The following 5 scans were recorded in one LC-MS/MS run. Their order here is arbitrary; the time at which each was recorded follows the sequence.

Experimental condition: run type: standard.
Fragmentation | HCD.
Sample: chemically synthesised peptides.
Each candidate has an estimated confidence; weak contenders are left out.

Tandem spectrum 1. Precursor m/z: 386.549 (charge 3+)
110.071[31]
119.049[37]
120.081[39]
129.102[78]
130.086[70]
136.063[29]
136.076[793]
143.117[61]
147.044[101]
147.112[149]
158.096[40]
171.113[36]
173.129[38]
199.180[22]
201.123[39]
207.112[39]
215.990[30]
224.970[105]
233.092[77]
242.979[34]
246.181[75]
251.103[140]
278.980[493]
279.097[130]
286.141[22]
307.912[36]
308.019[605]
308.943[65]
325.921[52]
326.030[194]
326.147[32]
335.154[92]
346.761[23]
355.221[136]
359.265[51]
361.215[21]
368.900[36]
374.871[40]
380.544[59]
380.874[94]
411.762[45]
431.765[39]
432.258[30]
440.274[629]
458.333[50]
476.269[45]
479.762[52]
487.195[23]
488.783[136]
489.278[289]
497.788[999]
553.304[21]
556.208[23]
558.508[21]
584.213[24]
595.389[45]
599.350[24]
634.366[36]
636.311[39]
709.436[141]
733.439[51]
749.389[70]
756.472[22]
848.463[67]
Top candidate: YDGINHVIVK
Estimated confidence: secure, 99%
Other contenders: none in contention
Annotation:
  110.071 imm H
  129.102 y1-H2O
  130.086 y1-NH3
  136.076 imm Y
  143.117 int. GI-CO
  147.112 y1
  171.113 int. GI
  246.181 y2
  251.103 a2
  279.097 b2
  286.141 int. DGI
  355.221 y6^2
  359.265 y3
  380.544 prec-H2O^3
  380.874 prec-NH3^3
  411.762 y7^2
  440.274 y8^2
  458.333 y4
  488.783 y9-H2O^2
  489.278 y9-NH3^2
  497.788 y9^2
  595.389 y5
  709.436 y6
Eluted at 25.9 min

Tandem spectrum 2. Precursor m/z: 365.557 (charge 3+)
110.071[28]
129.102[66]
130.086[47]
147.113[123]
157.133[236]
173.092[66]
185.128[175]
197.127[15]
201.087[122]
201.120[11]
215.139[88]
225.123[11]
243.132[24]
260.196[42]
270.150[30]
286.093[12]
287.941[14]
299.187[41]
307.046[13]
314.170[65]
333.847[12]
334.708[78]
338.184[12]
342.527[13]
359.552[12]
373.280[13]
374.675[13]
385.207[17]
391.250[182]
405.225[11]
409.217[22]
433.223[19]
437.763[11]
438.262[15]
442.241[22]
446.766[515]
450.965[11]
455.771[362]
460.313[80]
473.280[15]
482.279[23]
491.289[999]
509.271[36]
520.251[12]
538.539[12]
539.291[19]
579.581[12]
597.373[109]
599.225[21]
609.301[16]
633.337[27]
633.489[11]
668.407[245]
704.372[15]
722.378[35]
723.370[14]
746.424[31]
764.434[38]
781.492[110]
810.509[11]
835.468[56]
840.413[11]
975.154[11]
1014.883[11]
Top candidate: LAEIAHSLLK
Estimated confidence: secure, 99%
Other contenders: none in contention
Annotation:
  110.071 imm H
  129.102 y1-H2O
  130.086 y1-NH3
  147.113 y1
  157.133 a2
  173.092 int. AE-CO
  185.128 b2
  201.087 int. AE
  215.139 int. EI-CO
  225.123 int. EI-H2O
  243.132 int. EI
  260.196 y2
  299.187 y5^2
  314.170 b3
  334.708 y6^2
  338.184 int. HSL
  359.552 prec-H2O^3
  373.280 y3
  385.207 int. AEIA
  391.250 y7^2
  409.217 int. IAHS
  446.766 y8-H2O^2
  455.771 y8^2
  460.313 y4
  482.279 y9-H2O^2
  491.289 y9^2
  597.373 y5
  668.407 y6
  704.372 b7-H2O
  722.378 b7
  781.492 y7
  835.468 b8
Eluted at 34.8 min

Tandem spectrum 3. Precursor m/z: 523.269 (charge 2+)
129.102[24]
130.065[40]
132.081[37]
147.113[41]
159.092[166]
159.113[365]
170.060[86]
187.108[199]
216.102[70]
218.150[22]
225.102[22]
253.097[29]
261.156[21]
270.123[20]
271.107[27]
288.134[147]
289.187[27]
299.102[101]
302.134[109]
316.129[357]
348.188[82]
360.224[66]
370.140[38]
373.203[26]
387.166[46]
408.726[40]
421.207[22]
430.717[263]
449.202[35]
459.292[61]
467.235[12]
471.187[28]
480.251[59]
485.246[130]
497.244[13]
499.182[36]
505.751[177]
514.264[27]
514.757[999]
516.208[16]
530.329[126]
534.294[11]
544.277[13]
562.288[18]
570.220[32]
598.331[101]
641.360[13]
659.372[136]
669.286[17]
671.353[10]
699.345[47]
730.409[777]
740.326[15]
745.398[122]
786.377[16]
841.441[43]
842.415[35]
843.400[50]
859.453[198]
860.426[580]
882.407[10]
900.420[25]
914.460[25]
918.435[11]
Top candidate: WEAEAVAAAK
Estimated confidence: secure, 99%
Other contenders: none in contention
Annotation:
  129.102 y1-H2O
  147.113 y1
  159.092 imm W
  218.150 y2
  288.134 a2
  289.187 y3
  316.129 b2
  360.224 y4
  387.166 b3
  459.292 y5
  514.264 prec-H2O^2
  514.757 prec-NH3^2
  516.208 b4
  530.329 y6
  641.360 y7-H2O
  659.372 y7
  730.409 y8
  841.441 y9-H2O
  859.453 y9
Eluted at 27.0 min

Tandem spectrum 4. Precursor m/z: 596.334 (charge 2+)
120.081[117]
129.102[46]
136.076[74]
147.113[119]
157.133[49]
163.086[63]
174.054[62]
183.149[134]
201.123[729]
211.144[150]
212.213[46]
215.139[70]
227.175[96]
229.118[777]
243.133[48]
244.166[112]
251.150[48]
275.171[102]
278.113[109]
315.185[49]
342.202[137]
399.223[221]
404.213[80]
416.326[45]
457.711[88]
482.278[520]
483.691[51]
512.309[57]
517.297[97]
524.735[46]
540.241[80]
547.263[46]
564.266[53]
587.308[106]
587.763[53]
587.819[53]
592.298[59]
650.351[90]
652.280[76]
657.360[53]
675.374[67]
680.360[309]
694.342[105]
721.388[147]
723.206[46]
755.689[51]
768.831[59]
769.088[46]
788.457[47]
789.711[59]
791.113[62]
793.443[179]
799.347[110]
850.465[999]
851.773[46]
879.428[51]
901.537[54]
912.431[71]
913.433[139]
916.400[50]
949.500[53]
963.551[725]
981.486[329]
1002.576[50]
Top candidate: DIIGLYLEQK
Estimated confidence: secure, 99%
Other contenders: none in contention
Annotation:
  129.102 y1-H2O
  136.076 imm Y
  147.113 y1
  201.123 a2
  215.139 int. LE-CO
  227.175 int. II
  229.118 b2
  243.133 int. LE
  275.171 y2
  342.202 b3
  399.223 b4
  404.213 y3
  482.278 y8^2
  512.309 b5
  517.297 y4
  587.819 prec-NH3^2
  657.360 b6-H2O
  675.374 b6
  680.360 y5
  788.457 b7
  793.443 y6
  850.465 y7
  963.551 y8
Eluted at 47.4 min

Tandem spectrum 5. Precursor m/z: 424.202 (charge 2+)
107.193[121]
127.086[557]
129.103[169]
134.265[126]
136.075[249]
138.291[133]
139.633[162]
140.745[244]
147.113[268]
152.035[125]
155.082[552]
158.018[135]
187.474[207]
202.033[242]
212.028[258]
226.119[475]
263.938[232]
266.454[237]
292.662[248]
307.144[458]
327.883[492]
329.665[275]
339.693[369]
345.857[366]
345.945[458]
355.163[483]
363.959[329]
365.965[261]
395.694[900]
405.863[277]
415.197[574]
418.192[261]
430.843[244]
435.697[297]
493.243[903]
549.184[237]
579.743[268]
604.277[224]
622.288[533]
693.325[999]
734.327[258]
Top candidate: GPAESVC[Carbamidomethyl]K
Estimated confidence: secure, 99%
Other contenders: none in contention
Annotation:
  127.086 a2
  129.103 y1-H2O
  147.113 y1
  155.082 b2
  226.119 b3
  307.144 y2
  355.163 b4
  395.694 y7^2
  415.197 prec-H2O^2
  493.243 y4
  604.277 y5-H2O
  622.288 y5
  693.325 y6
Eluted at 13.8 min